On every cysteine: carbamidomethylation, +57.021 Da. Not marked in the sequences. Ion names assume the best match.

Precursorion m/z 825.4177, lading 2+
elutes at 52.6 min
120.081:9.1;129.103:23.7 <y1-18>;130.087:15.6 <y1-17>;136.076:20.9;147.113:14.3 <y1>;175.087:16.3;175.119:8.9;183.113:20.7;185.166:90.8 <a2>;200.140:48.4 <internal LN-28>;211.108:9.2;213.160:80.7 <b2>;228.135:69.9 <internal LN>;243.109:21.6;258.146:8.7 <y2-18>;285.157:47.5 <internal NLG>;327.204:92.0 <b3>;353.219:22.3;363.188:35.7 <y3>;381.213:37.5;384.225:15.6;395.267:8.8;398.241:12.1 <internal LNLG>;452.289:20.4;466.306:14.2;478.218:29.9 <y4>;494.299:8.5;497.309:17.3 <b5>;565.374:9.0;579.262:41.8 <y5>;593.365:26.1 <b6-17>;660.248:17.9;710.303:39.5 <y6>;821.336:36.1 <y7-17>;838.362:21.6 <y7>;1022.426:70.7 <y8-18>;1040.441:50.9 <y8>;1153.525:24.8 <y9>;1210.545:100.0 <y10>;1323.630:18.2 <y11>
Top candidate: VLNLGLW(+15.99)QMTDSEK (prob. 95%)
Elemental formula: C72H116N18O24S
Calculated mass: 1648.8131 Da
Precursor error: +4.7 ppm
Matched intensity: 80%
Bond coverage: 11 of 13
Protein: F-box/LRR-repeat protein 14 (FBXL14, Q8N1E6)
Order not fixed by the main ion series: V1-L2, S12-E13

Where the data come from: Sample origin: Homo sapiens. The enzyme used for digestion was trypsin. The fragments were produced by HCD.